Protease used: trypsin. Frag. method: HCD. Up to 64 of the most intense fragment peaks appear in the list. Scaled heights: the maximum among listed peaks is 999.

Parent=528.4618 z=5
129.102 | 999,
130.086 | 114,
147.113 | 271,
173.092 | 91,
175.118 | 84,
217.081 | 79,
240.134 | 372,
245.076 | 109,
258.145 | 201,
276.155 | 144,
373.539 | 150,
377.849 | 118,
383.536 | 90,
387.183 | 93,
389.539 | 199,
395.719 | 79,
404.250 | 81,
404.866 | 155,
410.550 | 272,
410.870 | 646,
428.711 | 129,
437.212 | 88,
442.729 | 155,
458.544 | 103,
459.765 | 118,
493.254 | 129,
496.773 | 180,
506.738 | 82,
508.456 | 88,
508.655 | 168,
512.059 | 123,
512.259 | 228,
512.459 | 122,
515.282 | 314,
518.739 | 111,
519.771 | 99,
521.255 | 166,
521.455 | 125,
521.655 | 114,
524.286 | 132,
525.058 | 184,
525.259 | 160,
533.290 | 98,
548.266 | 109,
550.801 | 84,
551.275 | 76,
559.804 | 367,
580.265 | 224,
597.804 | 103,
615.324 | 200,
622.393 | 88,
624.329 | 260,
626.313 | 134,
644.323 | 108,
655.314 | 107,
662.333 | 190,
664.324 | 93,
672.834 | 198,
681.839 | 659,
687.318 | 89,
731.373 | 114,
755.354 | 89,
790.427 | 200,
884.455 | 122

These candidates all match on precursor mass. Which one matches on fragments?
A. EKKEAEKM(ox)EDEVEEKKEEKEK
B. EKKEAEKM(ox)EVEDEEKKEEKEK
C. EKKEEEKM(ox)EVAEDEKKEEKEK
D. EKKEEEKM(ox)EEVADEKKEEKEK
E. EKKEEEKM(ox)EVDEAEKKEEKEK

The peptide is EKKEEEKM(ox)EVDEAEKKEEKEK (E).

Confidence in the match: confident, 99%
Labelled peaks: {"129.102": "y1-H2O", "130.086": "y1-NH3", "147.113": "y1", "217.081": "internal-DE-CO", "240.134": "b2-H2O", "245.076": "internal-DE", "258.145": "b2", "276.155": "y2", "373.539": "y9^3", "387.183": "b6^2", "395.719": "y6^2", "404.250": "y3", "459.765": "y7^2", "515.282": "b4", "524.286": "y8^2", "525.058": "p-NH3^5", "525.259": "p-NH3^5 13C", "533.290": "y4", "550.801": "y9-H2O^2", "559.804": "y9^2", "580.265": "b9-H2O^2", "615.324": "y10-H2O^2", "624.329": "y10^2", "626.313": "b5-H2O", "644.323": "b5", "662.333": "y5", "672.834": "y11-H2O^2", "681.839": "y11^2", "687.318": "b11-H2O^2", "731.373": "y12^2", "755.354": "b6-H2O", "790.427": "y6"}